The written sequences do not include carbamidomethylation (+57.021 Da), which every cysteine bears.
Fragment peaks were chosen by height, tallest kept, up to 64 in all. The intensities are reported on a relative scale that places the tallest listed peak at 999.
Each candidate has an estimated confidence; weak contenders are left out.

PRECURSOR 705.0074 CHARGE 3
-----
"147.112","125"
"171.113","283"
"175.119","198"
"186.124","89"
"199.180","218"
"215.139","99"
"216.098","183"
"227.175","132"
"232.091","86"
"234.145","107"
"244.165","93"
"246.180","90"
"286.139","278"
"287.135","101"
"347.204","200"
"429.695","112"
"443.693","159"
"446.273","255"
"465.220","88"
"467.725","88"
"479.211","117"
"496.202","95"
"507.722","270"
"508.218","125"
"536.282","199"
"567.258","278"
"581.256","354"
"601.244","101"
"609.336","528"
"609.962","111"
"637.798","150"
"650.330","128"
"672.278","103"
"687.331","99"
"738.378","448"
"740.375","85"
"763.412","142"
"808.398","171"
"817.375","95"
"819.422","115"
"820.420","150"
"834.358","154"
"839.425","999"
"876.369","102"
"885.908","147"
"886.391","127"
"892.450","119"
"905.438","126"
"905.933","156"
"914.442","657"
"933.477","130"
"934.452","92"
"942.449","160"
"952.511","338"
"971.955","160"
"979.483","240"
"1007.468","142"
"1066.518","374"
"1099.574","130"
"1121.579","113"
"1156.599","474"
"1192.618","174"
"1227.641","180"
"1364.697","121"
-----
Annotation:
- b2, 171.113
- y1, 175.119
- int. LT, 215.139
- b3, 286.139
- y3, 347.204
- b8++, 443.693
- y4, 446.273
- b9++, 479.211
- b10++, 507.722
- b11++, 581.256
- int. PDHNH, 601.244
- y5, 609.336
- y16+++, 609.962
- b12++, 637.798
- y6, 738.378
- y14++, 808.398
- y7, 839.425
- y16-H2O++, 905.438
- y16-NH3++, 905.933
- y16++, 914.442
- y8, 952.511
- y17++, 971.955
- y18++, 1007.468
- y9, 1099.574
- y10, 1156.599
- y11, 1227.641
- y12, 1364.697
Putative IDs:
- VADPDHNHAGFLTEYVATR 99%
Mods: none; Error: -1.0 ppm; Intensity explained: 59%; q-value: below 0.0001; Neutral mass: 2112.000 Da; Residues the ladder does not order: P4-D5, H6-N7, A17-T18

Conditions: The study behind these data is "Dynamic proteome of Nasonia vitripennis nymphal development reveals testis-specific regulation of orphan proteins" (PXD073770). Derived from Nasonia vitripennis. Proteins were digested with trypsin. Instrument = Q Exactive HF.